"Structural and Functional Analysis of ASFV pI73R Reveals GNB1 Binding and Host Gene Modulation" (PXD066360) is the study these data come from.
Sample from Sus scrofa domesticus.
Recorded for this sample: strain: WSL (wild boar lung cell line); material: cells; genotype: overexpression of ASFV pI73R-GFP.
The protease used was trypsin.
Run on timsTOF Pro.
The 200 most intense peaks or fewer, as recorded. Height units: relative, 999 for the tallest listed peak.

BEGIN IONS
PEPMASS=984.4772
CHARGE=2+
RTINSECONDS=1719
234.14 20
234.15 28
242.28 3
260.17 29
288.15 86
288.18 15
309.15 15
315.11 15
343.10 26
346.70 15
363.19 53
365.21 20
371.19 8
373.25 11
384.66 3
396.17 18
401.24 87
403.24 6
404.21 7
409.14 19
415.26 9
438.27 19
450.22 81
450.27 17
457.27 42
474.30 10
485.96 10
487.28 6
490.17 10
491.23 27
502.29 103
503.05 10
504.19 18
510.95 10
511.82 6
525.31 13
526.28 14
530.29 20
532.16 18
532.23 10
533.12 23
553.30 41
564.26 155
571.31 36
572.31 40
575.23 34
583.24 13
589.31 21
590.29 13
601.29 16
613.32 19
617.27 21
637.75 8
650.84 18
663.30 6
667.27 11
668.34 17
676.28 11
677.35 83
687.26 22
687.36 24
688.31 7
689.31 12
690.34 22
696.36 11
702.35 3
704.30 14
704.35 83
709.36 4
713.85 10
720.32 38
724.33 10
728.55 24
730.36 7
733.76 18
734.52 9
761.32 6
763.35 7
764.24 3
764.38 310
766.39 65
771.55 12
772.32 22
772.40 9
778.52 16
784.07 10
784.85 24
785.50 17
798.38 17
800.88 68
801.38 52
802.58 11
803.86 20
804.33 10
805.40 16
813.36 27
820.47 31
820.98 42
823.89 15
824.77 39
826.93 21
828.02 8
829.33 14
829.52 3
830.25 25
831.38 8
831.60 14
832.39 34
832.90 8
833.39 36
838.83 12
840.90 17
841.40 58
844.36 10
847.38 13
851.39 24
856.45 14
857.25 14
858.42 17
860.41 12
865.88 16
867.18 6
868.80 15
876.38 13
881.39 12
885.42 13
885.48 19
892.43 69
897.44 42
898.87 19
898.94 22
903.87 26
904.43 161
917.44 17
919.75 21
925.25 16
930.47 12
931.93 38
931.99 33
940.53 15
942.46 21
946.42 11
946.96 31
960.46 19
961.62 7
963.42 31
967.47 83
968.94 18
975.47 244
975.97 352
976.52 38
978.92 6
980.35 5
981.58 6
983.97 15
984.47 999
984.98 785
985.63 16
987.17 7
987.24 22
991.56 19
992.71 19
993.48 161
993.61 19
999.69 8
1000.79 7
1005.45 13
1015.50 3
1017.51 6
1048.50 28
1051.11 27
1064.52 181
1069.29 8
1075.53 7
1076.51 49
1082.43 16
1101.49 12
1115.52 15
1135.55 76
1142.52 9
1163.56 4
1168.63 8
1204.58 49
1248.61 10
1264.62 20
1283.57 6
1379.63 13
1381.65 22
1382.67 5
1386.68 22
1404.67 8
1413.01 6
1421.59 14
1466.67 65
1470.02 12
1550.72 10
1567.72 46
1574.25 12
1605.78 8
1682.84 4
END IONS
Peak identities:
- 288.15: b3
- 363.19: y3
- 373.25: a4
- 401.24: b4
- 450.22: y4
- 502.29: b5
- 564.26: y5
- 571.31: b6-H2O
- 589.31: b6
- 677.35: y6
- 704.35: b7
- 764.38: y7
- 805.40: a8
- 832.39: y16-NH3^2+
- 833.39: b8
- 840.90: y16^2+
- 892.43: y8
- 897.44: y17^2+
- 904.43: b9
- 975.47: b10
- 975.97: precursor-NH3^2+
- 984.47: precursor^2+
- 984.98: precursor^2+ M+1
- 993.48: y9
- 1064.52: y10
- 1076.51: b11
- 1135.55: y11
- 1204.58: b12
- 1264.62: y12
- 1379.63: y13
- 1386.68: b14-H2O
- 1404.67: b14
- 1466.67: y14
- 1567.72: y15
- 1605.78: b16
Proposed sequence: SSILTSDEAATQSLNSESK
Chance of being right: 99%
Next best: none
Modifications: none; Bonds covered: 15 of 18; Organism: Sus scrofa; Order not fixed by the main ion series: E17-K19